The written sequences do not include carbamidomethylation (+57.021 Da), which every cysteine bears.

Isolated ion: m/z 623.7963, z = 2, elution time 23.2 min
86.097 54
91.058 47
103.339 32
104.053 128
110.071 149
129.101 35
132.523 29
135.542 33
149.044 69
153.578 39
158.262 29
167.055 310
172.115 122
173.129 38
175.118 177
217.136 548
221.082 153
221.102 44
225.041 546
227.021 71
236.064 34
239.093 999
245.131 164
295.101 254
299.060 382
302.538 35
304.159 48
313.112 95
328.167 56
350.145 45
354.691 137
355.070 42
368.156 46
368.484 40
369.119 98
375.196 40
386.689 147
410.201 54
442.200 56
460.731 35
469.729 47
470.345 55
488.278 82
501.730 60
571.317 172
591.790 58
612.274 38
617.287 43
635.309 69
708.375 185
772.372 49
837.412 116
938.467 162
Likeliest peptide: MLTEHM[+15.9949]IAER
Posterior probability: 99%
Formula: C51H87N15O17S2
Calculated monoisotopic mass: 1245.5846 Da
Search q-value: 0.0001
From protein: DUF465 domain-containing protein (NITMOv2_1470, A0A0K2GBD3)
Position in protein: 1-10
Taxon: Nitrospira moscoviensis
Residues whose order the peaks leave open: M1-L2, T3-E4
Fragment matches: 86.10 -> imm. L/I | 104.05 -> imm. M | 110.07 -> imm. H | 175.12 -> y1 | 217.14 -> a2 | 245.13 -> b2 | 304.16 -> y2 | 328.17 -> b3-H2O | 350.15 -> internal-TEH-H2O | 354.69 -> y6-CH4SO++ | 368.16 -> internal-TEH | 375.20 -> y3 | 386.69 -> y6++ | 442.20 -> y7-H2O++ | 488.28 -> y4 | 501.73 -> y8++ | 571.32 -> y5-CH4SO | 612.27 -> b5 | 635.31 -> y5 | 708.38 -> y6-CH4SO | 772.37 -> y6 | 837.41 -> y7-CH4SO | 938.47 -> y8-CH4SO

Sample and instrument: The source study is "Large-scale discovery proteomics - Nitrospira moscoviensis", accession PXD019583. The sample comes from Nitrospira moscoviensis. The sample: run type: fraction series; strain: M-1; genome: NZ_CP011801.1; material: cells; medium: NOB mineral salts medium with nitrite; setting: membrane bioreactor, steady state; extract: soluble protein fraction, high pH reversed-phase fractionated; fraction: high pH fraction 4. The proteins underwent trypsin digestion. Analysis was carried out on Q Exactive.